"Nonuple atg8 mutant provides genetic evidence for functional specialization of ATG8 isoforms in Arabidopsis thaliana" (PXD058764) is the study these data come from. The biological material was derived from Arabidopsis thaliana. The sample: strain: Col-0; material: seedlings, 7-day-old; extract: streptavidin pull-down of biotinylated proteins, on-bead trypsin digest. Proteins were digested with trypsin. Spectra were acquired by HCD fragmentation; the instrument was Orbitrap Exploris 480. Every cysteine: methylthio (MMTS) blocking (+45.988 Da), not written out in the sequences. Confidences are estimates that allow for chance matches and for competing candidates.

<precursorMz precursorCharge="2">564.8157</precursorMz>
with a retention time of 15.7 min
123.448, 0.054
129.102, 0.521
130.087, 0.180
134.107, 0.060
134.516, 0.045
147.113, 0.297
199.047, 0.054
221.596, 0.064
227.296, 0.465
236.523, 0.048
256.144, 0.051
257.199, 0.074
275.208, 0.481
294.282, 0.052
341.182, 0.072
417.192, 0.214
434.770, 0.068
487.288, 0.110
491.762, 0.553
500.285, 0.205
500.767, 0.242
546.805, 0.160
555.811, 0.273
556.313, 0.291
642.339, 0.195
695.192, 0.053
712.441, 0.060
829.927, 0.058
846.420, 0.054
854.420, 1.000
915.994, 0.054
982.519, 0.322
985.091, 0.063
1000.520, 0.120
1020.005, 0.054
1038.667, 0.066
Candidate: MERPKPDKK - probable
Modified residues: none | Formula: C48H85N15O14S | Precursor mass error: +4.2 ppm | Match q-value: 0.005
Marked peaks: 854.420 is b7, 491.762 is b8²⁺, 129.102 is y1-H2O, 275.208 is y2, 982.519 is b8, 147.113 is y1, 556.313 is p-H2O²⁺+i, 555.811 is p-H2O²⁺, 417.192 is b3, 642.339 is b5, 130.087 is y1-NH3, 487.288 is y4, 257.199 is y2-H2O, 341.182 is int(KPD), 434.770 is y7²⁺, 712.441 is y6